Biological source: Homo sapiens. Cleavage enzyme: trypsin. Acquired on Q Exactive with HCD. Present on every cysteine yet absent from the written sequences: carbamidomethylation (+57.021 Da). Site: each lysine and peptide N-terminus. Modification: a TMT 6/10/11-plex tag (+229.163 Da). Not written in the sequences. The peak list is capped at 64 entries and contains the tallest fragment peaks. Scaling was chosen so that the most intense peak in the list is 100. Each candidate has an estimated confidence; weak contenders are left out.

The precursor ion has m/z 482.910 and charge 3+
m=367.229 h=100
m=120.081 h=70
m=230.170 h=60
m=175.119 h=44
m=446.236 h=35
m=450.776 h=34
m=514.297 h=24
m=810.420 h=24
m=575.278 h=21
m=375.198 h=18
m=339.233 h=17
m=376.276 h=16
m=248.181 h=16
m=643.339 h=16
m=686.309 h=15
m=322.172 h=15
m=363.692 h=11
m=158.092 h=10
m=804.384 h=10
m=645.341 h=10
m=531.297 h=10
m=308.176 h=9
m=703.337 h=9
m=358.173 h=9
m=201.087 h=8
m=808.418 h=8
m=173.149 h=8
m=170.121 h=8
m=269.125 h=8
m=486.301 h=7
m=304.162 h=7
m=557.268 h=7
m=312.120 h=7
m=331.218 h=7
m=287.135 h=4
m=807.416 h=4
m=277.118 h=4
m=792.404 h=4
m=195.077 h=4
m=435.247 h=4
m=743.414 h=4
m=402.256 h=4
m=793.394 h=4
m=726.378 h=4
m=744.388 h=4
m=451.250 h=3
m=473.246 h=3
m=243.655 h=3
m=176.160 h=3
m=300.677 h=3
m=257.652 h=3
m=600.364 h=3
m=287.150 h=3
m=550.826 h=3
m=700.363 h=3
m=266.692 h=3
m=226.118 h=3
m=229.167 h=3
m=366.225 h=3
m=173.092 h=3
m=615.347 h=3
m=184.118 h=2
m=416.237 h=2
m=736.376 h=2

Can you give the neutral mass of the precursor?
The neutral mass is 1445.708 Da, from (m/z − 1.00728) × 3.

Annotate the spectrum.
| m/z | ion |
|---|---|
| 367.229 | b1 |
| 120.081 | Imm-F |
| 230.170 | whole tag |
| 175.119 | y1 |
| 446.236 | y4 |
| 514.297 | b2 |
| 575.278 | y5 |
| 375.198 | y3 |
| 339.233 | a1 |
| 643.339 | b3 |
| 686.309 | y6-NH3 |
| 322.172 | b3++ |
| 363.692 | b4-H2O++ |
| 158.092 | y1-NH3 |
| 804.384 | y7 |
| 703.337 | y6 |
| 358.173 | y3-NH3 |
| 201.087 | internal EA |
| 486.301 | a2 |
| 304.162 | y2 |
| 557.268 | y5-H2O |
| 287.135 | y2-NH3 |
| 277.118 | internal FE |
| 726.378 | b4-H2O |
| 744.388 | b4 |
| 257.652 | b2++ |
| 173.092 | internal EA-CO |
| 615.347 | a3 |
| 184.118 | b1++ |

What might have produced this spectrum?
1. HFETQEAAER, 99%

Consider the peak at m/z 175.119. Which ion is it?
m/z 175.119 = y1; the last residue (R), charge 1+.

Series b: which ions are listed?
b1, b2, b3 and b4.

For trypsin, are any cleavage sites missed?
It has none.

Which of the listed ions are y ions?
y1, y2, y3, y4, y5, y6 and y7.